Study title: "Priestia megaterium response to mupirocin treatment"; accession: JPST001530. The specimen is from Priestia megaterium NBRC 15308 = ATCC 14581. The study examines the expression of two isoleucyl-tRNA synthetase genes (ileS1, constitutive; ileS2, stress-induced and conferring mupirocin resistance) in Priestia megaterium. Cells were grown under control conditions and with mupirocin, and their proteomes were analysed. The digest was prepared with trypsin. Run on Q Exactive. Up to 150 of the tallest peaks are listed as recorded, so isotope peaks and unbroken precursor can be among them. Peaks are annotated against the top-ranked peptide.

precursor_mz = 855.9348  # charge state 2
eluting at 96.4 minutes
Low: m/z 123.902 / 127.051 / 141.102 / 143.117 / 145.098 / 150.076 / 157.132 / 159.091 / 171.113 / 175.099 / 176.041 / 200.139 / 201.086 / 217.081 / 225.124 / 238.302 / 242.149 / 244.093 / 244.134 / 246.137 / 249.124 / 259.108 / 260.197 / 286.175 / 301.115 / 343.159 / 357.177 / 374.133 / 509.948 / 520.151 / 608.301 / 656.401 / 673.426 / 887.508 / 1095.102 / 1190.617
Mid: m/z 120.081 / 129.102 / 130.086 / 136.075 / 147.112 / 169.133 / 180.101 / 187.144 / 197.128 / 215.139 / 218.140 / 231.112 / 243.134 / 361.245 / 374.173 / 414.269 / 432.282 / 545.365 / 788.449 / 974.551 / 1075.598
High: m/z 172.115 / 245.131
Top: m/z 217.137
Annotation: [(120.081, "imm. F"), (129.102, "y1-H2O"), (130.086, "y1-NH3"), (147.112, "y1"), (187.144, "int TI-CO"), (197.128, "int TI-H2O"), (215.139, "int TI"), (217.081, "int DT"), (217.137, "a2"), (218.140, "a2+i"), (225.124, "int LE-H2O"), (242.149, "int QL"), (243.134, "int LE"), (244.093, "int DQ"), (244.134, "int LE+i"), (245.131, "b2"), (246.137, "b2+i"), (260.197, "y2"), (286.175, "int LAT"), (343.159, "int VDQ"), (357.177, "int DQL"), (361.245, "y3"), (374.173, "b3"), (414.269, "y4-H2O"), (432.282, "y4"), (545.365, "y5"), (656.401, "y6-NH3"), (673.426, "y6"), (788.449, "y7"), (974.551, "y9"), (1075.598, "y10"), (1190.617, "y11")]
Peptide: MLEFDTSVDQLATIK, very strong
Molecular formula: C75H123N17O26S
Error: +0.3 ppm
Matched intensity: 73%
Cleavages seen: 12 of 14
Neutral mass: 1709.855 Da
Residues the ladder does not order: M1-L2, S7-V8